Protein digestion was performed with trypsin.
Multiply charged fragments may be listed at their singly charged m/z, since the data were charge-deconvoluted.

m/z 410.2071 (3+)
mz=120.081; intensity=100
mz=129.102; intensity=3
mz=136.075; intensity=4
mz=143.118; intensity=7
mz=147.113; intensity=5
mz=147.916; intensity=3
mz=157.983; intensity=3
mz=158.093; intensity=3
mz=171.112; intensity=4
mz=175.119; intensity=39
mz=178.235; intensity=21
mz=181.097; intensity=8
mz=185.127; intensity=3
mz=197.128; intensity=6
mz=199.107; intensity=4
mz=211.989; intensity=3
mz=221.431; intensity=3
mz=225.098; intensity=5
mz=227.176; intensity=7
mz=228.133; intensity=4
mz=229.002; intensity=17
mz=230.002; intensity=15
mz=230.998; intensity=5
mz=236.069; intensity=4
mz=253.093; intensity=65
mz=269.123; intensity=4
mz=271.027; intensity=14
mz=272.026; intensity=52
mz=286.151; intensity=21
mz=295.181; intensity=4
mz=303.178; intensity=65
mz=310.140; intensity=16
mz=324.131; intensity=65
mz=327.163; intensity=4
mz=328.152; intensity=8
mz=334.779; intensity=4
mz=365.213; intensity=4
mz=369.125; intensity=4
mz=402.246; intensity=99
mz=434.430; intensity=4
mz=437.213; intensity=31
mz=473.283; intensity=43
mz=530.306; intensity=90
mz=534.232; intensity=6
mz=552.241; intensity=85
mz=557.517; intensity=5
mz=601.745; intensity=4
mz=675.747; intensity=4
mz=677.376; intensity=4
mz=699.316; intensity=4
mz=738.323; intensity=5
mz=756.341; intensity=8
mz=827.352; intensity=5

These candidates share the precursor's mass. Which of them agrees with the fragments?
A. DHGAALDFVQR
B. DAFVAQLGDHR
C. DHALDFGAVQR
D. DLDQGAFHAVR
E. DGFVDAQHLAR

C
Matched fragment ions of the b and y series: 5 for A, 1 for B, 12 for C, 1 for D and 1 for E.

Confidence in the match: high
What each peak is: 120.081 (Imm-F), 402.246 (y3+), 530.306 (y5+), 552.241 (b5+), 253.093 (b2+), 324.131 (b3+), 303.178 (y2+), 473.283 (y4+), 175.119 (y1+), 437.213 (b4+), 286.151 (y2-NH3+), 756.341 (b7+), 143.118 (internal AV-CO), 534.232 (b5-H2O+), 738.323 (b7-H2O+), 225.098 (a2+), 171.112 (internal AV), 699.316 (b6+), 677.376 (y6+), 228.133 (internal VQ), 158.093 (y1-NH3+), 185.127 (internal AL)